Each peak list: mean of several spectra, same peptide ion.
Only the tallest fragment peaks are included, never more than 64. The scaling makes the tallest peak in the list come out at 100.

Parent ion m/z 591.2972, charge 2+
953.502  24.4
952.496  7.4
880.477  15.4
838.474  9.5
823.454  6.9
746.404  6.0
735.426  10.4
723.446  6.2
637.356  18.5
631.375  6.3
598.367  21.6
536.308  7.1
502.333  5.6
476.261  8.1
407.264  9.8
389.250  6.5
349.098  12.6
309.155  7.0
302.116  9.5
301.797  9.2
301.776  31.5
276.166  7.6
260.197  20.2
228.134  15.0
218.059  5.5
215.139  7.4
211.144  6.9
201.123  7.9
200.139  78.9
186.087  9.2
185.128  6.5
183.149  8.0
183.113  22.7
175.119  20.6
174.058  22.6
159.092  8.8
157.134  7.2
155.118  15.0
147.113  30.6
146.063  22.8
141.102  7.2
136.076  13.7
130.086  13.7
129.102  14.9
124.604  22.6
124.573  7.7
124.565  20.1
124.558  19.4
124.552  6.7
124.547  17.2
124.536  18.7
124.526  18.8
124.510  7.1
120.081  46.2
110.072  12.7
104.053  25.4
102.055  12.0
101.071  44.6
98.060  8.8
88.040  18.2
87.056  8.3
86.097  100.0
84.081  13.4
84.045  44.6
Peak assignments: 147.113 = y1, 260.197 = y2, 407.264 = y3, 536.308 = y4, 637.356 = y5, 823.454 = y7, 880.477 = y8, 174.058 = b1, 302.116 = b2, 129.102 = y1-H2O, 130.086 = y1-NH3, 389.250 = y3-H2O, 146.063 = a1, 84.045 = immonium E-H2O, 84.081 = immonium K-NH3, 86.097 = immonium L/I, 101.071 = immonium Q, 102.055 = immonium E, 104.053 = immonium M, 120.081 = immonium F
Top candidate: (ac)-MQGSVTEFLK (prob. 99%)
Modifications: acetylation on the N-terminus; Molecular formula: C52H84N12O17S; Protein's organism: Escherichia coli

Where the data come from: Species of origin: Escherichia coli. Fragmentation: HCD.